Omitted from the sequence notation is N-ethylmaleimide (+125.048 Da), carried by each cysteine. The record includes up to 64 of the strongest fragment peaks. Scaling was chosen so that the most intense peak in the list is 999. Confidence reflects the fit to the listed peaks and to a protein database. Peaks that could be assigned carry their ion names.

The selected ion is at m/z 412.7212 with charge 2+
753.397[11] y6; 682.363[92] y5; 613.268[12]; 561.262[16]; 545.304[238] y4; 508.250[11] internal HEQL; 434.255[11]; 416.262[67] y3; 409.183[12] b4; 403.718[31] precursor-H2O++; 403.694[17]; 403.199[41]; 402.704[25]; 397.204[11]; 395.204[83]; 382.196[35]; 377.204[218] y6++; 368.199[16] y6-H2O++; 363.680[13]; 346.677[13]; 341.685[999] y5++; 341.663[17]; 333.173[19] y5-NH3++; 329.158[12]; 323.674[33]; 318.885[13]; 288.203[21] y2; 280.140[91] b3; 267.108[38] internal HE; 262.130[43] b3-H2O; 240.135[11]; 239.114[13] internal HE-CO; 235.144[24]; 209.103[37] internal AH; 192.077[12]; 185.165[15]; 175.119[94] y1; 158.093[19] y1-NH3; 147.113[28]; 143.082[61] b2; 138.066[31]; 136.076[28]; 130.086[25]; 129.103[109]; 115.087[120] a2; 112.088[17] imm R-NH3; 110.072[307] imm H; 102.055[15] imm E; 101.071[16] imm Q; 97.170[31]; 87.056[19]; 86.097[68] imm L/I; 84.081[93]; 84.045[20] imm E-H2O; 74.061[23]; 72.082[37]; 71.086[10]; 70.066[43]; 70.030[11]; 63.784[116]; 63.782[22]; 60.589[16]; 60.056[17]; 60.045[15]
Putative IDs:
1) AAHEQLR (almost certain)
PTMs: none; Monoisotopic mass: 823.4300 Da; Source protein: Protein lava lamp (lva, Q8MSS1); Taxon: Drosophila melanogaster; Order not shown by the fragments: none

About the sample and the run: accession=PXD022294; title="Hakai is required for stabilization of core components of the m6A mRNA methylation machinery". organism=Drosophila melanogaster. The sample: strain: S2R+; material: cells; genotype: control knockdown (lacZ dsRNA). Proteins were digested with trypsin. Instrument used: Q Exactive Plus. Fragmentation used: HCD.